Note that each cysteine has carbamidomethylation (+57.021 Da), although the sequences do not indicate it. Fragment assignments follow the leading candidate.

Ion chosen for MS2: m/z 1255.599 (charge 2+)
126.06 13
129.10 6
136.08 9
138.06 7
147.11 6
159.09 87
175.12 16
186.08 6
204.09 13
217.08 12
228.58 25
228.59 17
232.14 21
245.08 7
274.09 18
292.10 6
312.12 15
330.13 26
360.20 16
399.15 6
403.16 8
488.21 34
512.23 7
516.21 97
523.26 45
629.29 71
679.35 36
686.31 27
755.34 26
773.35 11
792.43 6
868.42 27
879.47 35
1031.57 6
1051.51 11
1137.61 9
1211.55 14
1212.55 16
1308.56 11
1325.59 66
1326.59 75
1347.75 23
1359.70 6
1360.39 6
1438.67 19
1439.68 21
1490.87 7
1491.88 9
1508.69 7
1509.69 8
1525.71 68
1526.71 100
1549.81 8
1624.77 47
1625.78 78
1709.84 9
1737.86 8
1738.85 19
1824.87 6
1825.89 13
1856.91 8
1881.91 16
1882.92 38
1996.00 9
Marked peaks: 136.08 is immonium Y | 159.09 is immonium W | 175.12 is y_1 | 217.08 is internal TD | 232.14 is y_2 | 312.12 is b_3-H2O | 330.13 is b_3 | 360.20 is y_3 | 403.16 is internal TDW | 488.21 is a_4 | 516.21 is b_4 | 523.26 is y_4 | 629.29 is b_5 | 679.35 is y_6 | 686.31 is b_6 | 755.34 is b_7-H2O | 773.35 is b_7 | 792.43 is y_7 | 868.42 is b_8-H2O | 879.47 is y_8 | 1051.51 is y_10 | 1211.55 is y_11 | 1212.55 is y_11 iso1 | 1308.56 is y_12-NH3 | 1325.59 is y_12 | 1326.59 is y_12 iso1 | 1438.67 is y_13 | 1439.68 is y_13 iso1 | 1508.69 is y_14-NH3 | 1509.69 is y_14-NH3 iso1 | 1525.71 is y_14 | 1526.71 is y_14 iso1 | 1624.77 is y_15 | 1625.78 is y_15 iso1 | 1737.86 is y_16 | 1881.91 is y_18
Top candidate: (ac)-ATDWLGSIVSINCGDSLGVYQGR (0.99)
PTMs: acetylation on the N-terminus; Formula: C108H168N30O37S; Theoretical neutral mass: 2509.1907 Da; Explained intensity: 79%; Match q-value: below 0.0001; Protein's organism: Homo sapiens; Order not fixed by the main ion series: A1-D3, G14-D15, G18-V19

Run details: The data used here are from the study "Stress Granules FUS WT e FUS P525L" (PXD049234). This sample is of Homo sapiens origin. The sample: material: stress granule immunoprecipitate; genotype: FUS wild type; treatment: anti-GFP pull-down (GFP-G3BP1); stress: sodium arsenite 0.5 mM. The peptides result from digestion with trypsin. Fragment spectra were generated by HCD and measured on Orbitrap Exploris 480.